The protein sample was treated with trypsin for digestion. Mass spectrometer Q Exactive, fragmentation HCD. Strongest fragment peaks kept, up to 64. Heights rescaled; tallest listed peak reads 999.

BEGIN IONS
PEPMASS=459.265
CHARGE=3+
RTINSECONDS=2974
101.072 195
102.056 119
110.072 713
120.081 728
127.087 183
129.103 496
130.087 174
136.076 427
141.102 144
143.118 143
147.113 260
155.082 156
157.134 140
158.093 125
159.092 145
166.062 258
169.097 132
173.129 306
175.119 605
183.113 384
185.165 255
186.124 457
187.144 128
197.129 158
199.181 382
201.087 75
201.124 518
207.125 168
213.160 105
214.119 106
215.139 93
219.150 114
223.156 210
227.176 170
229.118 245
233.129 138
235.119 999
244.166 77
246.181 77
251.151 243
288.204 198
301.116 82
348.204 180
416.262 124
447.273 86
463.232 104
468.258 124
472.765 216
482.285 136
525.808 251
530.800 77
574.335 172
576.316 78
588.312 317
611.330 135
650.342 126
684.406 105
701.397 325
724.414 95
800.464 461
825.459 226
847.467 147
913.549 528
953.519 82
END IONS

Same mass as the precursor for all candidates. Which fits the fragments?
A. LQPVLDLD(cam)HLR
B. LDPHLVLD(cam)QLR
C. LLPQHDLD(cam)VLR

LDPHLVLD(cam)QLR, choice B.

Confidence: 90%
Matched peaks: 101.072: Imm-Q, 110.072: Imm-H, 158.093: y1-NH3, 175.119: y1, 201.124: a2, 229.118: b2, 288.204: y2, 348.204: internal-PHL, 416.262: y3, 447.273: internal-PHLV, 463.232: b4, 525.808: y8++, 574.335: y9++, 576.316: b5, 588.312: y4, 701.397: y5, 800.464: y6, 913.549: y7